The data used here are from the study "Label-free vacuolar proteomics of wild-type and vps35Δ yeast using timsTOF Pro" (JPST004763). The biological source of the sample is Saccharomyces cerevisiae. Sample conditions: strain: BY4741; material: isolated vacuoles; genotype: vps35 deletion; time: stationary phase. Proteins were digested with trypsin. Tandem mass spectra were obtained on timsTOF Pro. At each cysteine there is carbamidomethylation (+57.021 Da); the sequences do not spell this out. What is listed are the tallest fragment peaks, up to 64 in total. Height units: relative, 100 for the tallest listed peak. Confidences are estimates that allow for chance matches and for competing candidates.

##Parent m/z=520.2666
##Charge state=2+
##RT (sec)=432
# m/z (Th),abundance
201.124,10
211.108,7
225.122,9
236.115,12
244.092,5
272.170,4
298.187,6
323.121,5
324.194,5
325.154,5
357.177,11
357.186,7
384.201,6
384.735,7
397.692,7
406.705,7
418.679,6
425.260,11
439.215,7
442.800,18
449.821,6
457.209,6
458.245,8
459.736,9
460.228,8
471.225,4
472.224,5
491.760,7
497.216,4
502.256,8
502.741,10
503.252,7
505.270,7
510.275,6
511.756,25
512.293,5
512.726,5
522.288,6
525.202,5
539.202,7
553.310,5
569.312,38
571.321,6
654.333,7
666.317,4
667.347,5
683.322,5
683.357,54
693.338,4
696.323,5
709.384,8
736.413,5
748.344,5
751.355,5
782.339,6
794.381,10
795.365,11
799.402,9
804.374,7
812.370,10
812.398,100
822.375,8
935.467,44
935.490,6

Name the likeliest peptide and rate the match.
NLENGSHLR
Match probability: 99%
Close rivals: none found

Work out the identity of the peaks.
812.40  y7
683.36  y6
569.31  y5
511.76  prec-NH3++
357.18  b3
425.26  y3
795.37  y7-NH3
794.38  y7-H2O
397.69  y7-H2O++
211.11  b2-NH3
406.71  y7++
244.09  internal EN
512.29  y4
471.23  b4

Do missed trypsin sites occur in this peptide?
None were missed.

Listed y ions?
y3, y4, y5, y6 and y7.

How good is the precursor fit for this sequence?
Compared with the calculated m/z (520.2676), the error amounts to -1.9 ppm.

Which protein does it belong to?
DNA replication licensing factor MCM3 (MCM3, P24279), residues 392 to 400.